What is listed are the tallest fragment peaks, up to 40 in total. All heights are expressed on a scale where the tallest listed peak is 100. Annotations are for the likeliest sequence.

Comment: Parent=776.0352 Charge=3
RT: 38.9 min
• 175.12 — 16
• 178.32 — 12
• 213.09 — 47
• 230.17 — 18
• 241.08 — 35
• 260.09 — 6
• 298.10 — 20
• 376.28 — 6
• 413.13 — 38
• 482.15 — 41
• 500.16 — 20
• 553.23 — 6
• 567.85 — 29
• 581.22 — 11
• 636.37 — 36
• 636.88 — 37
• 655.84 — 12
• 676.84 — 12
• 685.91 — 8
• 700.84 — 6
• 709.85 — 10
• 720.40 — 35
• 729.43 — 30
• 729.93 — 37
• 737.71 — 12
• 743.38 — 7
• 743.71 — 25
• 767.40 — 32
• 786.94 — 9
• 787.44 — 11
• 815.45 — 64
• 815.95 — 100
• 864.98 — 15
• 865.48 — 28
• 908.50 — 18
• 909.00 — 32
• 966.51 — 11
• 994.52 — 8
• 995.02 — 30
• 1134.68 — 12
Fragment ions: y13++ isotope (815.95); y13++ (815.45); b4-H3PO4 (413.13); y11++ isotope (729.93); y9++ isotope (636.88); y9++ (636.37); b2-H3PO4 (241.08); y6 (720.40); y15++ isotope (909.00); y11++ (729.43); y8++ (567.85); y14++ isotope (865.48); b5-H3PO4 (500.16); b3-H3PO4 (298.10); intact tag (230.17); y15++ (908.50); y1 (175.12); y14++ (864.98); y8 (1134.68); y12++ isotope (787.44); y12++ (786.94); y17++ (994.52); y10++ (685.91); prec-H3PO4+++ (743.38); GDS internal (260.09)
Matches: {"(ac)-S(ph)EGDSVGDSVHGK(tmt)PSVVYR": "confident, 99%"}
Molecular formula: C93[13C]4H154N26[15N]O37P
Error: -0.1 ppm
Intensity explained: 71%
Bonds covered: 11 of 18
Neutral mass: 2325.084 Da

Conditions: The sample analysed here came from Mus musculus. The study asks how the natural compound Corylin delays aging in mice, using proteome, phosphoproteome and lysine acetylome profiling of quadriceps, kidney and liver from male and female mice. Young, aged, and aged Corylin-treated mice are compared, with samples multiplexed by TMT 10-plex labeling alongside a pooled reference channel. These runs are the phosphoproteome part. Sample details: strain: C57BL/6J; material: quadriceps muscle; extract: TiO2 phosphopeptide enrichment (acetyl-lysine flow-through); sex: female; mixed groups: young, aged, aged + Corylin, pooled reference. The digest was prepared with trypsin. Spectra were acquired on Orbitrap Fusion Lumos.